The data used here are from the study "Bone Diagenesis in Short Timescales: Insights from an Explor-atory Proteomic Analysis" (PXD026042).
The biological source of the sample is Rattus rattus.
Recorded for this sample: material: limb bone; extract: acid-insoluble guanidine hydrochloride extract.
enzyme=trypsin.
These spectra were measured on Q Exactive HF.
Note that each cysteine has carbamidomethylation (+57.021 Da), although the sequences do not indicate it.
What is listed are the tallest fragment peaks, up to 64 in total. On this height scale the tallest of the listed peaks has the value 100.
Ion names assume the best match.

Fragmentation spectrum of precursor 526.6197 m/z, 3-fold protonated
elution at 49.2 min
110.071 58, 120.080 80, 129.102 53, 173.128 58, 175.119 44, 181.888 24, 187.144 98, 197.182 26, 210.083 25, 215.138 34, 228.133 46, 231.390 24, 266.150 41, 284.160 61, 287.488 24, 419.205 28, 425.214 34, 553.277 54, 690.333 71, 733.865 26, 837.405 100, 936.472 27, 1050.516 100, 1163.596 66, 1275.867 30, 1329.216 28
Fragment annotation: 175.119: y1 +R, 425.214: y3 +YS, 553.277: y4 +Q, 690.333: y5 +H, 837.405: y6 +F, 419.205: y6^2, 936.472: y7 +V, 1050.516: y8 +N, 1163.596: y9 +I, 284.160: b3-H2O, 173.128: a2, 187.144: internal TI-CO, 215.138: internal TI, 228.133: internal IN, 110.071: H immonium, 120.080: F immonium
Interpretation: ISTIINVFHQYSR [99%]
Modifications: none | Molecular formula: C72H112N20O20 | Calculated monoisotopic mass: 1576.8362 Da | Precursor error: +0.7 ppm | Matched intensity: 76% | Bonds covered: 8 of 12 | Neutral mass: 1576.837 Da | Residues the ladder does not order: I1-I4, Y11-S12